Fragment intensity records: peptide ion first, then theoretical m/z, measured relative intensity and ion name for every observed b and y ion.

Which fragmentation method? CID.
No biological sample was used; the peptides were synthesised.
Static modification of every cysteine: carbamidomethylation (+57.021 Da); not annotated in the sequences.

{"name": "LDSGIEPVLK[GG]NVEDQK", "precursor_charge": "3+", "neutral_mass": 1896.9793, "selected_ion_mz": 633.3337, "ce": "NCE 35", "mass_to_charge": [229.12, 275.17, 316.15, 373.17, 390.20, 486.26, 487.75, 519.24, 544.29, 583.82, 593.82, 615.30, 618.31, 640.85, 642.35, 690.38, 706.87, 732.35, 754.90, 763.41, 791.93, 811.42, 812.41, 835.44, 876.44, 892.95, 924.50, 974.49, 1087.57, 1283.70], "rel_int": [18, 10, 5, 4, 7, 7, 8, 14, 13, 2, 1, 15, 12, 1, 25, 4, 47, 9, 3, 33, 17, 4, 14, 100, 1, 35, 2, 6, 1, 2], "assignment": ["b2", "y2", "b3", "b4", "y3", "b5", "y7++", "y4", "y8++", "b10++", "y9++", "b6", "y5", "b11++", "y10++", "b12++", "y11++", "y6", "b13++", "y12++", "y13++", "b8", "b14++", "y14++", "b15++", "y15++", "b9", "y7", "y8", "y10"]}

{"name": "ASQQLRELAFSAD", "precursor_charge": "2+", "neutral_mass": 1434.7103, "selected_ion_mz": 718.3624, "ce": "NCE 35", "mass_to_charge": [205.08, 292.11, 415.19, 439.18, 454.73, 463.76, 499.27, 510.22, 511.27, 528.28, 572.81, 616.33, 623.30, 639.33, 651.84, 684.38, 752.35, 813.42, 908.45, 926.51, 997.54, 1021.53, 1144.61, 1149.59, 1231.64], "rel_int": [1, 24, 2, 31, 1, 1, 13, 20, 5, 7, 44, 40, 5, 3, 31, 7, 4, 7, 9, 49, 85, 4, 100, 2, 4], "assignment": ["y2", "y3", "b4", "y4", "y8++", "b8++", "b9++", "y5", "y9++", "b5", "b10++", "b11++", "y6", "y11++", "b12++", "b6", "y7", "b7", "y8", "b8", "b9", "y9", "b10", "y10", "b11"]}

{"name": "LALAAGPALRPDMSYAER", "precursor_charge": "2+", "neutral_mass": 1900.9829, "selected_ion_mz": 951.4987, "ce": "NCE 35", "mass_to_charge": [298.21, 538.26, 594.36, 619.30, 625.29, 665.40, 703.35, 731.86, 756.33, 767.38, 778.48, 802.90, 859.44, 871.36, 894.96, 934.58, 968.41, 1146.66, 1277.70, 1364.74, 1462.71, 1527.80, 1598.84, 1727.88], "rel_int": [1, 2, 1, 1, 5, 2, 6, 7, 98, 5, 2, 5, 5, 2, 1, 18, 24, 100, 4, 3, 1, 4, 3, 21], "assignment": ["b3", "y4", "b7", "y10++", "y5", "b8", "y12++", "y13++", "y6", "y14++", "b9", "y15++", "y16++", "y7", "y17++", "b10", "y8", "b12", "b13", "b14", "y13", "b15", "b16", "b17"]}

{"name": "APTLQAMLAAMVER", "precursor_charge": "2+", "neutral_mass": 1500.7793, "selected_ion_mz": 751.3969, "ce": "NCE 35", "mass_to_charge": [270.14, 304.16, 383.23, 403.23, 511.29, 534.27, 560.29, 582.32, 605.31, 616.83, 667.35, 676.34, 713.37, 715.88, 789.43, 826.45, 897.49, 920.47, 968.52, 991.51, 1099.56, 1119.56, 1198.63, 1232.65, 1327.67, 1333.70], "rel_int": [3, 5, 9, 12, 22, 31, 2, 16, 62, 7, 1, 79, 12, 9, 56, 26, 24, 82, 16, 100, 7, 67, 6, 17, 4, 12], "assignment": ["b3", "y2", "b4", "y3", "b5", "y4", "y10++", "b6", "y5", "y11++", "y12++", "y6", "b7", "y13++", "y7", "b8", "b9", "y8", "b10", "y9", "b11", "y10", "b12", "y11", "b13", "y12"]}

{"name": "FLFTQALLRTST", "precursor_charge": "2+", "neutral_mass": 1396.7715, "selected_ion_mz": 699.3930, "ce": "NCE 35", "mass_to_charge": [207.10, 261.16, 308.15, 408.23, 464.25, 509.28, 545.82, 569.32, 577.33, 596.35, 625.86, 637.33, 639.86, 690.41, 708.37, 761.45, 821.46, 889.51, 934.54, 990.56, 1090.64, 1137.63, 1191.69], "rel_int": [3, 8, 16, 5, 97, 8, 63, 21, 42, 58, 8, 16, 82, 42, 8, 26, 29, 13, 61, 18, 100, 16, 50], "assignment": ["y2", "b2", "y3", "b3", "y4", "b4", "b9++", "y10++", "y5", "b10++", "y11++", "b5", "b11++", "y6", "b6", "y7", "b7", "y8", "b8", "y9", "b9", "y10", "b10"]}

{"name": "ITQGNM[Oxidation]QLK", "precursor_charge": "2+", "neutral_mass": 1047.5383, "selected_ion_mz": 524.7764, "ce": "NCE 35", "mass_to_charge": [215.14, 260.20, 325.17, 343.20, 388.26, 400.22, 417.71, 468.23, 514.26, 535.29, 649.33, 661.30, 706.36, 789.36, 834.41, 902.44, 935.46], "rel_int": [15, 4, 14, 3, 4, 7, 100, 64, 3, 4, 7, 1, 62, 3, 47, 12, 5], "assignment": ["b2", "y2", "y5++", "b3", "y3", "b4", "y7++", "y8++", "b5", "y4", "y5", "b6", "y6", "b7", "y7", "b8", "y8"]}

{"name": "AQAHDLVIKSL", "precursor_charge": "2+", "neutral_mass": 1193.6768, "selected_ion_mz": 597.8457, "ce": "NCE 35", "mass_to_charge": [200.10, 219.13, 271.14, 336.74, 347.23, 368.19, 394.25, 408.20, 424.73, 460.31, 462.78, 488.78, 498.30, 523.23, 532.30, 559.38, 562.33, 636.31, 672.47, 735.38, 787.49, 848.46, 924.55, 976.56, 995.59], "rel_int": [3, 8, 3, 3, 21, 2, 1, 5, 3, 13, 4, 11, 14, 24, 42, 8, 7, 9, 9, 44, 10, 100, 9, 20, 11], "assignment": ["b2", "y2", "b3", "y6++", "y3", "b7++", "y7++", "b4", "b8++", "y4", "y8++", "b9++", "y9++", "b5", "b10++", "y5", "y10++", "b6", "y6", "b7", "y7", "b8", "y8", "b9", "y9"]}

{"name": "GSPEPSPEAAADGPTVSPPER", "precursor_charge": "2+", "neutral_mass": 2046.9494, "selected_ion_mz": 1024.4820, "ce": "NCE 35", "mass_to_charge": [371.16, 401.21, 468.21, 498.27, 555.24, 585.30, 652.29, 684.37, 747.37, 781.34, 785.42, 790.88, 839.41, 852.37, 882.47, 903.93, 923.41, 939.49, 952.46, 994.45, 995.97, 1054.52, 1109.47, 1125.55, 1166.50, 1196.59, 1267.63, 1396.67, 1463.66, 1493.72, 1550.70, 1580.76, 1677.81, 1873.84], "rel_int": [2, 2, 1, 49, 12, 74, 1, 4, 28, 4, 2, 1, 41, 4, 13, 1, 6, 100, 39, 6, 3, 22, 31, 27, 2, 19, 14, 2, 16, 27, 11, 4, 18, 1], "assignment": ["b4", "y3", "b5", "y4", "b6", "y5", "b7", "y6", "y15++", "b8", "y7", "y16++", "y17++", "b9", "y8", "y18++", "b10", "y9", "y19++", "b11", "y20++", "y10", "b12", "y11", "b13", "y12", "y13", "y14", "b16", "y15", "b17", "y16", "y17", "b20"]}

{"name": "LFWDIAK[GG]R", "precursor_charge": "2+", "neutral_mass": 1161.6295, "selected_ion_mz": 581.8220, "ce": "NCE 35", "mass_to_charge": [175.12, 261.16, 301.19, 358.71, 417.26, 447.24, 451.75, 488.29, 494.77, 525.28, 562.27, 601.38, 675.35, 716.40, 746.39, 902.48, 988.53, 1049.55], "rel_int": [5, 25, 1, 1, 28, 8, 100, 64, 1, 40, 40, 26, 24, 45, 10, 74, 12, 2], "assignment": ["y1", "b2", "y4++", "y5++", "y2", "b3", "y6++", "y3", "b7++", "y7++", "b4", "y4", "b5", "y5", "b6", "y6", "b7", "y7"]}